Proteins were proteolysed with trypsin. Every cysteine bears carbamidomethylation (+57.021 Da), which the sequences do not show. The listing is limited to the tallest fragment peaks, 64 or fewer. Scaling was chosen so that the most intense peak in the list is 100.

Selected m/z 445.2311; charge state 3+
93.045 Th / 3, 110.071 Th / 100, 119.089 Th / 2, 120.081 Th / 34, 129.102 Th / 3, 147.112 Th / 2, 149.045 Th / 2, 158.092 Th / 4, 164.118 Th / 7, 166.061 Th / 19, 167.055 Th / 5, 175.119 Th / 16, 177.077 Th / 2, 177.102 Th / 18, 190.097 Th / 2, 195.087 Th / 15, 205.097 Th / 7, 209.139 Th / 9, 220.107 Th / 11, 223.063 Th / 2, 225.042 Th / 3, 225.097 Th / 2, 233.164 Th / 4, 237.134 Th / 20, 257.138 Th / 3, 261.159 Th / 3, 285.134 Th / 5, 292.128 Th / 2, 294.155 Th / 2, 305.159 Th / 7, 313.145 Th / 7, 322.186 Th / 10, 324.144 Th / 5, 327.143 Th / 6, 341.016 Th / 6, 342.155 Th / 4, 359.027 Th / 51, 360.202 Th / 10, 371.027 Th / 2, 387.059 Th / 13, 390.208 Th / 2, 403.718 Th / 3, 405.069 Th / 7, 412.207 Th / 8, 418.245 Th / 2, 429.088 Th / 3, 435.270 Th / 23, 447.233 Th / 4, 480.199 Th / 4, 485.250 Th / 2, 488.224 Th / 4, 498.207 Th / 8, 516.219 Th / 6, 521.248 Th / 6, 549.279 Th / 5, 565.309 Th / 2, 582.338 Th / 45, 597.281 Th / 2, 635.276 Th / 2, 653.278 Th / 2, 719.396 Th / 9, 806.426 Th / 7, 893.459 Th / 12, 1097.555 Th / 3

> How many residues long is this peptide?
11 residues long.

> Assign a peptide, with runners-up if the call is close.
VHGFSSHFLFR
How sure: high, 99%

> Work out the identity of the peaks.
imm(H) = 110.071, y4 = 582.338, imm(F) = 120.081, y3 = 435.270, b2 = 237.134, internal GF-CO = 177.102, y1 = 175.119, internal HG = 195.087, y7 = 893.459, y5++ = 360.202, y2 = 322.186, y5 = 719.396, a2 = 209.139, y10+++ = 412.207, y6 = 806.426, y2-NH3 = 305.159, internal GF = 205.097, internal HF = 285.134, y9++ = 549.279, internal HGF = 342.155, internal FL-CO = 233.164, y7++ = 447.233, y1-NH3 = 158.092, internal FL = 261.159, y9 = 1097.555, y6++ = 403.718, internal HF-CO = 257.138, y4-NH3 = 565.309, internal SH = 225.097, b6-H2O = 597.281, b3 = 294.155, internal GFS = 292.128, y3-NH3 = 418.245, internal SHFL = 485.250